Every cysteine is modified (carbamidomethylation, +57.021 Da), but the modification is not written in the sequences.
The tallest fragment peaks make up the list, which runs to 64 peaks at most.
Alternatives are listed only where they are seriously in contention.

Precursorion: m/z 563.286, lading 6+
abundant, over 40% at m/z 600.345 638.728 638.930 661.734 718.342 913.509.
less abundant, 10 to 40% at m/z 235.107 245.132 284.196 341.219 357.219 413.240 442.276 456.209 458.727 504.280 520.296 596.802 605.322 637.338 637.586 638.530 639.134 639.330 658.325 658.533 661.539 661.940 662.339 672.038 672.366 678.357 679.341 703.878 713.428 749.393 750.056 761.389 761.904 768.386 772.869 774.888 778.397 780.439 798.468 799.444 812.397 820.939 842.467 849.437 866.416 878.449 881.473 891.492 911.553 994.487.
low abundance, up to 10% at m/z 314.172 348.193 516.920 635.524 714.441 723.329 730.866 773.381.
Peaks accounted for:
458.727 → y7(2+)
516.920 → y13(3+)
596.802 → y9(2+)
718.342 → y5
749.393 → y19(3+)
774.888 → y13(2+)
Peptide matches:
1) ADFREPNAEVPRPIPHIGADYIPTEEERR - 60%
Looks chimeric with: MLLYTEVTR (2+, m/z 563.30): b2 245.132, y4 504.280, y5 605.322, y6 768.386, y7 881.473

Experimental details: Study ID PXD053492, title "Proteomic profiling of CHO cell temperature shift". The biological source of the sample is Cricetulus griseus. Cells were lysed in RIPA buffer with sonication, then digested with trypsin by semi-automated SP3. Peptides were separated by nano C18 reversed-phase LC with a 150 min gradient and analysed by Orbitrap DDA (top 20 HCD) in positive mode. Sample details: strain: CHO-K1 (monoclonal antibody producing); material: cells; medium: SFM-II; treatment: 37 °C (no shift). The proteins were cleaved with trypsin. These are HCD spectra acquired on Orbitrap Eclipse.